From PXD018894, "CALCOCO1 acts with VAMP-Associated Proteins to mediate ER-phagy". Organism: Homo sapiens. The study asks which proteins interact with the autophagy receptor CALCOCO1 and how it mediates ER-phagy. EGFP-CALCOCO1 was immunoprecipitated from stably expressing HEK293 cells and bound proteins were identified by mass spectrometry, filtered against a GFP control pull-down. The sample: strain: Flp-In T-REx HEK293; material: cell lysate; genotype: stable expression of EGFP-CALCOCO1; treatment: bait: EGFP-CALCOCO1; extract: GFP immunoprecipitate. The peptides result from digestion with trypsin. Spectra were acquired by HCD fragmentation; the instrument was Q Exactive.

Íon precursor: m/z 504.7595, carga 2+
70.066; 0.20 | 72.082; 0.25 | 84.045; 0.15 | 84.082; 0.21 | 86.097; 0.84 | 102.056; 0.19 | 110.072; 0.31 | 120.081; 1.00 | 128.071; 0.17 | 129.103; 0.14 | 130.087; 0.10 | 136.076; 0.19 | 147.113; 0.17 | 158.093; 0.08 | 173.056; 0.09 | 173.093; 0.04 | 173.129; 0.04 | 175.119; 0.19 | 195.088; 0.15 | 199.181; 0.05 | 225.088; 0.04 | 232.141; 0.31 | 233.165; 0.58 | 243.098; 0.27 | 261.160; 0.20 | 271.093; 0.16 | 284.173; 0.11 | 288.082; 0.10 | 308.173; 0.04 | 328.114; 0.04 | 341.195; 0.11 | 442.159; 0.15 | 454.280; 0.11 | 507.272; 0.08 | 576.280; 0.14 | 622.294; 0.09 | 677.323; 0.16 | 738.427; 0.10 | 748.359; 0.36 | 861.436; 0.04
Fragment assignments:
m/z 86.097: immonium L/I
m/z 120.081: immonium F
m/z 158.093: y1-NH3
m/z 173.056: int(DG)
m/z 173.093: int(AT)
m/z 175.119: y1
m/z 232.141: y2
m/z 233.165: a2
m/z 261.160: b2
m/z 576.280: y6
m/z 677.323: y7
m/z 748.359: y8
m/z 861.436: y9
Putative peptide: FLATGATDGR, very strong, 99%
Modifications: none
Precursor mass error: +0.8 ppm
Matched intensity: 52%
Cleavages seen: 6 of 9
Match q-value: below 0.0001
Organism: Homo sapiens
Order not shown by the fragments: G5-D8